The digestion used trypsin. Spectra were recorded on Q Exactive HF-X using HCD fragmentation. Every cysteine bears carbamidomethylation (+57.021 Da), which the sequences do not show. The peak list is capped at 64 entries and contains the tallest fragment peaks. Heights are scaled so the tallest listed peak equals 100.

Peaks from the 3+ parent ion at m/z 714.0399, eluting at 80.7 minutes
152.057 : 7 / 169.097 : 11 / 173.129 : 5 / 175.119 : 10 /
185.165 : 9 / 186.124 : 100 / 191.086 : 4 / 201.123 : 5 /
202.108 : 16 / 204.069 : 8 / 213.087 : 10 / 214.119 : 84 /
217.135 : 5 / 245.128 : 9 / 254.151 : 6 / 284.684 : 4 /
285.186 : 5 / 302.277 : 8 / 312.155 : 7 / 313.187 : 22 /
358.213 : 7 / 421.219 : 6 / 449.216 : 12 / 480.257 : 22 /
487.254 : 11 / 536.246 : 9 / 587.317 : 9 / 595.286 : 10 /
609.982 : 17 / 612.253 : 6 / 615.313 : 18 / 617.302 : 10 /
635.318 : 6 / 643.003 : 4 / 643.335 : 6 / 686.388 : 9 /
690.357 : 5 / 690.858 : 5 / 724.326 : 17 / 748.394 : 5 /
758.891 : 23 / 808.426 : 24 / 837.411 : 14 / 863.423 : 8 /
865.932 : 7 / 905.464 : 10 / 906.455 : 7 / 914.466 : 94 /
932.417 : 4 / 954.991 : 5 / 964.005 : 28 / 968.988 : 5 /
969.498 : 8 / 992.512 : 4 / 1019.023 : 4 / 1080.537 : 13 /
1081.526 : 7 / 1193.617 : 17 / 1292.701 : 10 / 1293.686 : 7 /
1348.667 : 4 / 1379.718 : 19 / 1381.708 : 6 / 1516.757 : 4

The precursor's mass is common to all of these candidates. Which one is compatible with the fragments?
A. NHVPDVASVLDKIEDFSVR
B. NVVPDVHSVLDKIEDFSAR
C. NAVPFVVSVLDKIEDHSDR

Candidate B.

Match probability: 99%
Assignments: y1 = 175.119; y4 = 480.257; y5 = 595.286; y6 = 724.326; y7 = 837.411; y9 = 1080.537; y10 = 1193.617; y12 = 1379.718; y12++ = 690.357; y13++ = 758.891; y14++ = 808.426; y15++ = 865.932; y16++ = 914.466; y16+++ = 609.982; y17++ = 964.005; y17+++ = 643.003; b2 = 214.119; b3 = 313.187; y16-H2O++ = 905.464; y17-H2O++ = 954.991; a2 = 186.124; int. PD = 213.087; int. VPD = 312.155; int. PDVH = 449.216; int. PDVHS = 536.246; int. PDVHSV = 635.318; y17+++ isotope = 643.335; y12++ isotope = 690.858